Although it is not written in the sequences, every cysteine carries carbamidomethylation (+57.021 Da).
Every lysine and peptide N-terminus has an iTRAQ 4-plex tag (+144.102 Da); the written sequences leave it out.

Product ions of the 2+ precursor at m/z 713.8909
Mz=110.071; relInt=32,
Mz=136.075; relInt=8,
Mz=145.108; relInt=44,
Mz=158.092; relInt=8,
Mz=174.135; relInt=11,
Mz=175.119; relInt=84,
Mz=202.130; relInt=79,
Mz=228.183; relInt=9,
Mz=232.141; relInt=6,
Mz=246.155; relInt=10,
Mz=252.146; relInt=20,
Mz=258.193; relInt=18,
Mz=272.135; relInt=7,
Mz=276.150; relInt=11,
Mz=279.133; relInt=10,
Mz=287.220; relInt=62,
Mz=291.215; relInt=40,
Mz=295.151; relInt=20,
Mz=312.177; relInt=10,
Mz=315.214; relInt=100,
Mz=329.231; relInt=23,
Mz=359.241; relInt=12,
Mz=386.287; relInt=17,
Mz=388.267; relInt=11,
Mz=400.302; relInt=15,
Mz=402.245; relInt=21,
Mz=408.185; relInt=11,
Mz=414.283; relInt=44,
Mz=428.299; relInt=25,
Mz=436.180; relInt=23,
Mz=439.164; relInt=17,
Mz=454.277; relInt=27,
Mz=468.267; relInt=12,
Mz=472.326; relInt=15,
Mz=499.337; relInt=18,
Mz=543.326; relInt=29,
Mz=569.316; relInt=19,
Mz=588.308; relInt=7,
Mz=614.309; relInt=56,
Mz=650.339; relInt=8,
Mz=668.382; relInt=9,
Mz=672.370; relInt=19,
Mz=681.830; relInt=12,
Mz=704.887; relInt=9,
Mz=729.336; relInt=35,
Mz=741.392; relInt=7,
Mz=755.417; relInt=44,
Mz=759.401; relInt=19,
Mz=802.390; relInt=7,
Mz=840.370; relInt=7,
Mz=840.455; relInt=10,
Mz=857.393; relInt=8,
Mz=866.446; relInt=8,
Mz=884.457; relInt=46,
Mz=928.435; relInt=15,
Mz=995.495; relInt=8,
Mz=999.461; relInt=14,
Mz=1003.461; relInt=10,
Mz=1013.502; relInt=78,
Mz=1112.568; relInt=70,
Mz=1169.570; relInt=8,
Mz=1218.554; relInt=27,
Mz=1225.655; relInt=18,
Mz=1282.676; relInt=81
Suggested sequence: GIVEESVTGVHR (prob. 99%)
Modifications: only the fixed ones
Chemical formula: C58[13C]3H103N18[15N]O20
Calculated monoisotopic mass: 1425.7698 Da
Mass error: -1.8 ppm
Explained intensity: 58%
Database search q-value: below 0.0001
Precursor neutral mass: 1425.767 Da
Order taken from the database: G9-V10
Marked peaks:
110.071 imm. H
145.108 cleaved tag
158.092 y1-NH3
174.135 a1
175.119 y1
202.130 b1
287.220 a2
295.151 y2-NH3
312.177 y2
315.214 b2
386.287 a3
414.283 b3
468.267 y4
543.326 b4
569.316 y5
668.382 y6
672.370 b5
704.887 parent-H2O^2
741.392 b6-H2O
755.417 y7
759.401 b6
840.455 b7-H2O
866.446 y8-H2O
884.457 y8
995.495 y9-H2O
1013.502 y9
1112.568 y10
1225.655 y11

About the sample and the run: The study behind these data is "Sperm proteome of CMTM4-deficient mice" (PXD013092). The sample comes from Mus musculus. Conditions of this sample: material: sperm; itraq mix: Cmtm4 knockout and wild type. Peptides were produced with trypsin as the protease. Acquisition instrument: Q Exactive.